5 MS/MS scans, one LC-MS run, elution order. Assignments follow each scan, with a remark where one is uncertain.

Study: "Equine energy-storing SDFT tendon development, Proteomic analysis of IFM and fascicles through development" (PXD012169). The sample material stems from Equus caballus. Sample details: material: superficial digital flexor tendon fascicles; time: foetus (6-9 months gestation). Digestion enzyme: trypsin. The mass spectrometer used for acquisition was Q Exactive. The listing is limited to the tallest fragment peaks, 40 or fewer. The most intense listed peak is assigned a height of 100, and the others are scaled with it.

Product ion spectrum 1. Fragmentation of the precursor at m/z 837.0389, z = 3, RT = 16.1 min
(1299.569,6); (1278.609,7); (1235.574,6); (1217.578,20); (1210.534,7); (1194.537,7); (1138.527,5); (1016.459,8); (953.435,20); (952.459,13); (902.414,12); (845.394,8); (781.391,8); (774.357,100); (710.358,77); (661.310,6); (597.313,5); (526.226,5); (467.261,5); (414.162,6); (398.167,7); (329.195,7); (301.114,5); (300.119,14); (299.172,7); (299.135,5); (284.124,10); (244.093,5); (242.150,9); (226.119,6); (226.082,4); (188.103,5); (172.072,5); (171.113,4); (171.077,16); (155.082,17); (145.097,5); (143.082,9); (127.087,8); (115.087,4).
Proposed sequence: GDAGPAGP(ox)KGEP(ox)GSPGENGAP(ox)GQM(ox)GPR
Certainty: very low
Alternative assignments: none close
Observed mass: 2508.095 Da
Annotated peaks: 127.087 -> internal GP-CO, 143.082 -> internal GP(ox)-CO, 155.082 -> internal GP, 171.077 -> internal GP(ox), 172.072 -> internal NG, 226.082 -> b(3)-H2O, 226.119 -> internal AGP, 242.150 -> internal P(ox)K, 244.093 -> b(3), 284.124 -> internal PGE, 299.135 -> internal P(ox)GQ, 299.172 -> internal GP(ox)K, 300.119 -> internal GEP(ox), 301.114 -> b(4), 329.195 -> y(3), 398.167 -> b(5), 467.261 -> internal PAGP(ox)K, 526.226 -> b(7), 597.313 -> y(6)-CH4SO, 661.310 -> y(6), 710.358 -> y(7)-CH4SO, 774.357 -> y(7), 781.391 -> y(8)-CH4SO, 845.394 -> y(8), 902.414 -> y(9), 952.459 -> y(10)-CH4SO, 953.435 -> b(11), 1016.459 -> y(10), 1138.527 -> y(12)-CH4SO, 1210.534 -> b(14), 1235.574 -> y(13)-CH4SO, 1299.569 -> y(13)

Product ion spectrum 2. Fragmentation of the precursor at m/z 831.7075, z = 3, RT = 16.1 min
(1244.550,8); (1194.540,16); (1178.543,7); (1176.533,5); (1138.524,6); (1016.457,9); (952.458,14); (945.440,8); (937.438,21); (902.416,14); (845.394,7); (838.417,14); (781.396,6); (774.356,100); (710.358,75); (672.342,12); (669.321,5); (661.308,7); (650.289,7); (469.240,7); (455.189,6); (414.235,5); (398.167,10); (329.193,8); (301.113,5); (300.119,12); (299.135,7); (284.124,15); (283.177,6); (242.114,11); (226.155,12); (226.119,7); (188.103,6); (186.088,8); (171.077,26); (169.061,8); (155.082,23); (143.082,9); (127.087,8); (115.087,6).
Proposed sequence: GDAGPAGPKGEP(ox)GSPGENGAP(ox)GQM(ox)GPR
Certainty: very low
Alternative assignments: none close
Observed mass: 2492.101 Da
Annotated peaks: 226.119 -> internal AGP, 242.114 -> internal GSP, 283.177 -> internal GPK, 284.124 -> internal PGE, 299.135 -> internal P(ox)GQ, 300.119 -> internal GEP(ox), 301.113 -> b(4), 329.193 -> y(3), 398.167 -> b(5), 455.189 -> internal PGENG, 650.289 -> y(13)^2, 661.308 -> y(6), 710.358 -> y(7)-CH4SO, 774.356 -> y(7), 781.396 -> y(8)-CH4SO, 838.417 -> y(9)-CH4SO, 845.394 -> y(8), 902.416 -> y(9), 937.438 -> b(11), 952.458 -> y(10)-CH4SO, 1016.457 -> y(10), 1138.524 -> y(12)-CH4SO, 1176.533 -> b(14)-H2O, 1194.540 -> b(14)

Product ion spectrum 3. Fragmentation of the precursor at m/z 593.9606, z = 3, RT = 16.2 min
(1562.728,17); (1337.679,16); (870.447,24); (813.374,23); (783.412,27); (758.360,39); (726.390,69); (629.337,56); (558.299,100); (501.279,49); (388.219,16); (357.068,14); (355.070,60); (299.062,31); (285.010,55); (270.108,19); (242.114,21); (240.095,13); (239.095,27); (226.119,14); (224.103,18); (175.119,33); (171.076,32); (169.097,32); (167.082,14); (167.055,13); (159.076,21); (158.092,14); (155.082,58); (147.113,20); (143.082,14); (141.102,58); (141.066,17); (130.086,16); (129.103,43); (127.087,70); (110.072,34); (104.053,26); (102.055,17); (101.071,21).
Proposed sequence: APGDKGETGPSGPAGPTGAR
Certainty: very high
Alternative assignments: none close
Modifications: none; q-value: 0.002; Taxon: Equus caballus; Observed mass: 1778.860 Da; Residues the ladder does not order: A1-P2, D4-G9, P16-A19
Annotated peaks: 102.055 -> imm(E), 141.102 -> a(2), 158.092 -> y(1)-NH3, 169.097 -> b(2), 175.119 -> y(1), 224.103 -> internal GPS-H2O, 226.119 -> b(3), 242.114 -> internal GPS, 270.108 -> internal PGD, 501.279 -> y(5), 558.299 -> y(6), 629.337 -> y(7), 726.390 -> y(8), 783.412 -> y(9), 813.374 -> b(9), 870.447 -> y(10)

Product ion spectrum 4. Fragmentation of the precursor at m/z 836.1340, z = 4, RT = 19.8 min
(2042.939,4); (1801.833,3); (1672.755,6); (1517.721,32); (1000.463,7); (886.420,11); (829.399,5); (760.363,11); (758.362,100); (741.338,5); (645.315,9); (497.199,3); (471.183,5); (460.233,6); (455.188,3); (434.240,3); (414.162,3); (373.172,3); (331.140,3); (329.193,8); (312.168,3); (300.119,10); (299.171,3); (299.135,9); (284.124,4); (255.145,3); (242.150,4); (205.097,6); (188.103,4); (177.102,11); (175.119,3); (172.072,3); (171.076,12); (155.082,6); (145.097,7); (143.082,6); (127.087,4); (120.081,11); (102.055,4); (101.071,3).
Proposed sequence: GFSGLDGAKGDAGPAGP(ox)KGEP(ox)GSP(ox)GENGAP(ox)GQMGPR
Certainty: very low
Alternative assignments: GFSGLDGAKGDAGP(ox)AGPKGEP(ox)GSP(ox)GENGAP(ox)GQMGPR - very low; GFSGLDGAKGDAGP(ox)AGP(ox)KGEPGSP(ox)GENGAP(ox)GQMGPR - very low
Observed mass: 3340.507 Da
Annotated peaks under the best match: 101.071 -> imm(Q), 102.055 -> imm(E), 120.081 -> imm(F), 127.087 -> internal GP-CO, 143.082 -> internal GP(ox)-CO, 155.082 -> internal GP, 171.076 -> internal GP(ox), 172.072 -> internal NG, 175.119 -> y(1), 177.102 -> a(2), 205.097 -> b(2), 242.150 -> internal P(ox)K, 255.145 -> y(2)-NH3, 299.135 -> internal P(ox)GQ, 299.171 -> internal GP(ox)K, 300.119 -> internal GEP(ox), 312.168 -> y(3)-NH3, 329.193 -> y(3), 331.140 -> b(4)-H2O, 373.172 -> internal SGLD, 414.162 -> internal P(ox)GEN, 460.233 -> y(4), 471.183 -> internal P(ox)GENG, 645.315 -> y(6), 741.338 -> y(7)-NH3, 758.362 -> y(7), 829.399 -> y(8), 886.420 -> y(9), 1000.463 -> y(10), 2042.939 -> b(23)

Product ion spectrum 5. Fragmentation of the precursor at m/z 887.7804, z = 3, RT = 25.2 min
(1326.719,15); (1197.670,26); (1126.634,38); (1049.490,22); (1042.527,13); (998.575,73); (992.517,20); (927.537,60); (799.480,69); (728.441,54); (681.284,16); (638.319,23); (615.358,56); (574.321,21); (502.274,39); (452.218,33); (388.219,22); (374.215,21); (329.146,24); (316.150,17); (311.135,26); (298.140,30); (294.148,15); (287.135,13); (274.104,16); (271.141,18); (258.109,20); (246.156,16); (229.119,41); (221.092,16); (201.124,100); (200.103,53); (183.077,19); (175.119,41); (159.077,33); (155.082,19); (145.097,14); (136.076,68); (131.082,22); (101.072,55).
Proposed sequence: YGGDGSKGP(ox)TISAQEAQAQAILQQAR
Certainty: very low
Alternative assignments: none close
Observed mass: 2660.319 Da
Annotated peaks: 101.072 -> imm(Q), 131.082 -> internal SA-CO, 136.076 -> imm(Y), 159.077 -> internal SA, 175.119 -> y(1), 200.103 -> internal AQ, 201.124 -> internal IS, 221.092 -> b(2), 246.156 -> y(2), 258.109 -> internal QE, 271.141 -> internal AQA, 287.135 -> internal SAQ, 311.135 -> internal AQE-H2O, 329.146 -> internal AQE, 374.215 -> y(3), 502.274 -> y(4), 615.358 -> y(5), 728.441 -> y(6), 799.480 -> y(7), 927.537 -> y(8), 998.575 -> y(9), 1049.490 -> b(11), 1126.634 -> y(10), 1197.670 -> y(11), 1326.719 -> y(12)